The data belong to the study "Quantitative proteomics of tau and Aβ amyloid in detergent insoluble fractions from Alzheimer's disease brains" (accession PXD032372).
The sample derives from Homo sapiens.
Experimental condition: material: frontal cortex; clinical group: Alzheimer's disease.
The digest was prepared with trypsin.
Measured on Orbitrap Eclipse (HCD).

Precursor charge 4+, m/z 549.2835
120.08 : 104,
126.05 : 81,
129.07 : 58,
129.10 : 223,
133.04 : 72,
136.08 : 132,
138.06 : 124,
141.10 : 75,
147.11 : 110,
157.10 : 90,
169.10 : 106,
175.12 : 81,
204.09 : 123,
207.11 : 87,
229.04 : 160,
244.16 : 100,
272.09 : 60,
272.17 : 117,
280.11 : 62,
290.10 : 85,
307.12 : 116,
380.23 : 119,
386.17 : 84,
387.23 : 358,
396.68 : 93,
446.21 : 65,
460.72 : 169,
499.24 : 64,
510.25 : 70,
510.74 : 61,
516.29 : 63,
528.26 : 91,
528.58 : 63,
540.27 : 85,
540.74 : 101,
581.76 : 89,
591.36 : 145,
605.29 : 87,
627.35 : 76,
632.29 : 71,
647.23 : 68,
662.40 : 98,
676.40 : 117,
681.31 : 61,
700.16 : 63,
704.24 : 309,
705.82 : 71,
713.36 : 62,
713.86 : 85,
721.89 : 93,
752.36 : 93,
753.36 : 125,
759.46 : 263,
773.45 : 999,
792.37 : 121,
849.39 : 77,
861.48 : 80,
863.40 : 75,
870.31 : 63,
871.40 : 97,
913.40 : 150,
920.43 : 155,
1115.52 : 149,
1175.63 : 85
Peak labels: b2 (129.07), y1-H2O (129.10), y1 (147.11), PSNS internal (386.17), y7++ (387.23), b10++ (460.72), b11++ (510.25), PSNSLK internal (627.35), y6 (676.40), y14++ (721.89), y7 (773.45), b9 (849.39), b10 (920.43), y11 (1175.63)
Call: AGPSQHSSPAVSDSLPSNSLKK (very likely, 90%)
Modifications: none | Formula: C92H152N28O34 | Calculated monoisotopic mass: 2193.1026 Da | Backbone bonds with an ion: 8 of 21 | From protein: Dual specificity mitogen-activated protein kinase kinase 5 (MAP2K5, Q13163) | Location: 126-147 | Species: Homo sapiens
Apparently also in the isolation window: HSDFC[+57.0215]GPSPAPLHPK, charge 3, m/z 549.60; its peaks: y2 (244.16), y5 (591.36), b5 (647.23), y6 (662.40), b6 (704.24), y7 (759.46)